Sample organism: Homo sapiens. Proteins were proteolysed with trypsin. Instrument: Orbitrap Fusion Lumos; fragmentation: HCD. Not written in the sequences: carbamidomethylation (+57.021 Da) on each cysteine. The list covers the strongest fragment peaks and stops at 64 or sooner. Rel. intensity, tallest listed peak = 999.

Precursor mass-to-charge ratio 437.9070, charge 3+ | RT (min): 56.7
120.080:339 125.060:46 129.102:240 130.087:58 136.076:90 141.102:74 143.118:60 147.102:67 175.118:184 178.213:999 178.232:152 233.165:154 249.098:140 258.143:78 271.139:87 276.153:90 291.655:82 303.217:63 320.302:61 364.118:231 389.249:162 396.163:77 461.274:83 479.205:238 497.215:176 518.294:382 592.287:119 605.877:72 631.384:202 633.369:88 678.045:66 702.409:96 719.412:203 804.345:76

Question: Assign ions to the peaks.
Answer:
m/z 276.153: y2 +EK
m/z 518.294: y3 +K[GG]
m/z 631.384: y4 +L
m/z 702.409: y5 +A
m/z 249.098: b2 +[Gln->pyro-Glu]-QH
m/z 396.163: b3 +F
m/z 497.215: b4 +T
m/z 129.102: y1-H2O
m/z 130.087: y1-NH3
m/z 258.143: y2-H2O
m/z 479.205: b4-H2O
m/z 592.287: b5-H2O
m/z 120.080: Imm-F

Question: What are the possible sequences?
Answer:
* [Gln->pyro-Glu]-QHFTIALK[GG]EK: 99%

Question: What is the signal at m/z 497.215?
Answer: It is b4 at m/z 497.215: the first 4 residues (QHFT), charge 1+.